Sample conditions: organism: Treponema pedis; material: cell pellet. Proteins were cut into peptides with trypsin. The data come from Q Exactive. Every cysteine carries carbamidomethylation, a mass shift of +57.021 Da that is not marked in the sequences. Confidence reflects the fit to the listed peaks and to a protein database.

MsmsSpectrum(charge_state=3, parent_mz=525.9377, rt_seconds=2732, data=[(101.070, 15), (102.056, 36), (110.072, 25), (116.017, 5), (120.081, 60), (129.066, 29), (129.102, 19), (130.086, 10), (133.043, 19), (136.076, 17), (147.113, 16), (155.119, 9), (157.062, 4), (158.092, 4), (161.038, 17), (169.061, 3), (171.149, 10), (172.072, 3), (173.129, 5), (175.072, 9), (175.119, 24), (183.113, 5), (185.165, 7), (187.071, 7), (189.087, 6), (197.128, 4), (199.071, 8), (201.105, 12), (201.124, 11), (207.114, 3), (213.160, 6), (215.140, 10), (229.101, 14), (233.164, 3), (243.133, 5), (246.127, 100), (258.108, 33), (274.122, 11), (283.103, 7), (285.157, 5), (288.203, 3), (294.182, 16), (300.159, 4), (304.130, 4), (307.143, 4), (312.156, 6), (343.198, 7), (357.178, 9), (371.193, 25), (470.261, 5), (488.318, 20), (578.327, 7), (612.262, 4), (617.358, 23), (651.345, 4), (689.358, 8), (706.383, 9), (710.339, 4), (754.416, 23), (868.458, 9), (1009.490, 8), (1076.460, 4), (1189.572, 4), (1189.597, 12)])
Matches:
- CIISSFNHESILR (99%)
PTMs: only the fixed ones
Molecular formula: C68H110N20O21S
Monoisotopic mass: 1574.7875 Da
Error: +2.4 ppm
Matched intensity: 49%
Cleavages seen: 8 of 12
From protein: Glycerophosphoryl diester phosphodiesterase (TPE_0586, S5ZKK9)
Order not fixed by the main ion series: C1-I2, S4-F6, S10-I11
Peak annotations: 102.056 immonium E | 110.072 immonium H | 120.081 immonium F | 133.043 a1 | 157.062 internal SS-H2O | 158.092 y1-NH3 | 173.129 internal IS-CO | 175.072 internal SS | 175.119 y1 | 183.113 internal IS-H2O | 201.124 internal IS | 246.127 a2 | 274.122 b2 | 288.203 y2 | 488.318 y4 | 617.358 y5 | 754.416 y6 | 868.458 y7 | 1189.597 y10